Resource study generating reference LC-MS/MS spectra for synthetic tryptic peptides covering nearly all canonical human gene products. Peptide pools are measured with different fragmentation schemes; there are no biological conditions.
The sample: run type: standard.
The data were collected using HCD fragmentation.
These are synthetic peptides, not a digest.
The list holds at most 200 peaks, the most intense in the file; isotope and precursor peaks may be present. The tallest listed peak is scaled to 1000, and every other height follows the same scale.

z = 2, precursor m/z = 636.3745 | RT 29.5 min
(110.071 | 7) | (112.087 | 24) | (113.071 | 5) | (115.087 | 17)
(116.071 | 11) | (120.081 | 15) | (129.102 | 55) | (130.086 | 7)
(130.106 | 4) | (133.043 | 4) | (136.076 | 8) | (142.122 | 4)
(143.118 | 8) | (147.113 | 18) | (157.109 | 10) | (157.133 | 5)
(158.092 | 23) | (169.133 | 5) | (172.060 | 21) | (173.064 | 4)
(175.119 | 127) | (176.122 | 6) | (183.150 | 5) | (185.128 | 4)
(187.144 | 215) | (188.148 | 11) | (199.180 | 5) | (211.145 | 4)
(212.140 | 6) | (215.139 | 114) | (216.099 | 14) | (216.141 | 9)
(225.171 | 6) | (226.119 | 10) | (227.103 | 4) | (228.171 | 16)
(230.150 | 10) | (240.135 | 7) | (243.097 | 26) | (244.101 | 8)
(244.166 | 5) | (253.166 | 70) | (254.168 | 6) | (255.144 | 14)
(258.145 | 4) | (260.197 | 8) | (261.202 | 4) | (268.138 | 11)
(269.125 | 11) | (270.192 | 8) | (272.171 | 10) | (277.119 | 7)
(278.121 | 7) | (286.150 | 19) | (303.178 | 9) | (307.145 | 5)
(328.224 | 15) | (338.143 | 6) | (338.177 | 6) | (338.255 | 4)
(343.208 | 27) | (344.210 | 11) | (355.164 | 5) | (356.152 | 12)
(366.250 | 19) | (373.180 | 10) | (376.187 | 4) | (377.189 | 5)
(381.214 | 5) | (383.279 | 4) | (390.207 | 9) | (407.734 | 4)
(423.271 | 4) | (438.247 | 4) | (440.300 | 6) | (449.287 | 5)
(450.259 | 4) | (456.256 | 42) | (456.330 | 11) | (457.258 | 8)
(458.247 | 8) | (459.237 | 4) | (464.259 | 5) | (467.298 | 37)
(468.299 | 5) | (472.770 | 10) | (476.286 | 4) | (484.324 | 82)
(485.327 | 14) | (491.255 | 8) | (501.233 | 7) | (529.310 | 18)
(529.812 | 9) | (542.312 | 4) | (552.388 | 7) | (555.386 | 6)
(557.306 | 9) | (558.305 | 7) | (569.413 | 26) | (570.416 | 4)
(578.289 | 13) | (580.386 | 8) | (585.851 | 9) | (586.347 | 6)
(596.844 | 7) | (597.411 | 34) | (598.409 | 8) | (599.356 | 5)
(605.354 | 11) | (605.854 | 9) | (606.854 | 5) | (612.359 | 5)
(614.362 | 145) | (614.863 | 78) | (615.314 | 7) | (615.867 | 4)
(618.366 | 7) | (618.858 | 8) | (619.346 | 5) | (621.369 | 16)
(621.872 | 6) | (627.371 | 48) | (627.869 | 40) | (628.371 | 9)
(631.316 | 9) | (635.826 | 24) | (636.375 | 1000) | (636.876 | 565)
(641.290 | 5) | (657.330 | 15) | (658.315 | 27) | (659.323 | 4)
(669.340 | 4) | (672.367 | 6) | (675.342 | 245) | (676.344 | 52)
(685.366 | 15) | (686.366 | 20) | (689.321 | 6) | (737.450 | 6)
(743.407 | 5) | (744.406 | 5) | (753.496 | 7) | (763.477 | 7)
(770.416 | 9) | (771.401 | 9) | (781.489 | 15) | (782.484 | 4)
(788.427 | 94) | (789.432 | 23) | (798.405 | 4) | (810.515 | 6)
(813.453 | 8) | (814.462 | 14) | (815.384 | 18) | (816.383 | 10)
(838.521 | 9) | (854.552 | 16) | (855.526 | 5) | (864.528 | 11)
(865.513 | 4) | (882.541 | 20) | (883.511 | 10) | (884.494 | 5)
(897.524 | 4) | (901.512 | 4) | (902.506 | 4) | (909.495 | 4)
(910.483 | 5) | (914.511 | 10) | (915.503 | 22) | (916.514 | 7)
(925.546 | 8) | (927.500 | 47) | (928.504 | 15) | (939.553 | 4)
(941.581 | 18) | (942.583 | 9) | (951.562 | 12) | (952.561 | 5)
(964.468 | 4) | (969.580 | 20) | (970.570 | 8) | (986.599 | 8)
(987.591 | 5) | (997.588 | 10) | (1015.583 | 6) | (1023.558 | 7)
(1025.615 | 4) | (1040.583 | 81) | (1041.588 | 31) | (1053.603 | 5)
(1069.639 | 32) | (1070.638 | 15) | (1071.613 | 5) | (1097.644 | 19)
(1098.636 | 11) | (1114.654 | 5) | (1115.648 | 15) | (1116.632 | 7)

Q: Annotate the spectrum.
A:
* 175.119 = y1 +R
* 303.178 = y2 +Q
* 390.207 = y3 +S
* 491.255 = y4 +T
* 578.289 = y5 +S
* 675.342 = y6 +P
* 338.177 = y6^2
* 788.427 = y7 +I
* 472.770 = y8^2 +R
* 529.310 = y9^2 +L
* 585.851 = y10^2 +I
* 215.139 = b2 +TI
* 328.224 = b3 +L
* 484.324 = b4 +R
* 597.411 = b5 +I
* 781.489 = b7 +PS
* 882.541 = b8 +T
* 969.580 = b9 +S
* 157.109 = y1-H2O
* 158.092 = y1-NH3
* 286.150 = y2-NH3
* 373.180 = y3-NH3
* 657.330 = y6-H2O
* 658.315 = y6-NH3
* 770.416 = y7-H2O
* 771.401 = y7-NH3
* 927.500 = y8-NH3
* 464.259 = y8-NH3^2
* 1040.583 = y9-NH3
* 467.298 = b4-NH3
* 580.386 = b5-NH3
* 763.477 = b7-H2O
* 864.528 = b8-H2O
* 865.513 = b8-NH3
* 951.562 = b9-H2O
* 476.286 = b9-H2O^2
* 187.144 = a2
* 456.330 = a4
* 569.413 = a5
* 753.496 = a7
* 854.552 = a8
* 941.581 = a9
* 627.371 = parent-H2O^2
* 636.375 = parent^2
* 183.150 = int. IP-CO
* 211.145 = int. IP
* 216.099 = int. SQ
* 270.192 = int. LR
* 383.279 = int. ILR
* 501.233 = int. PSTSQ
* 112.087 = Imm-R-NH3
* 176.122 = y1 M+1
* 188.148 = a2 M+1
* 216.141 = b2 M+1
* 468.299 = b4-NH3 M+1
* 485.327 = b4 M+1
* 529.812 = y9^2 M+1
* 570.416 = a5 M+1
* 598.409 = b5 M+1
* 627.869 = parent-H2O^2 M+1
* 628.371 = parent-H2O^2 M+2
* 636.876 = parent^2 M+1
* 659.323 = y6-NH3 M+1
* 676.344 = y6 M+1
* 789.432 = y7 M+1
* 928.504 = y8-NH3 M+1
* 942.583 = a9 M+1
* 952.561 = b9-H2O M+1
* 1041.588 = y9-NH3 M+1

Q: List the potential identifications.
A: TILRIPSTSQR (confident, 99%)

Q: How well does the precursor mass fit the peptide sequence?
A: The m/z calculates to 636.3751, so the error is -1.0 ppm.

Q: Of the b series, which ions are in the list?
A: b2, b3, b4, b5, b7, b8 and b9.

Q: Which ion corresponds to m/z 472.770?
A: m/z 472.770, ion y8^2, the last 8 residues (RIPSTSQR), charge 2+.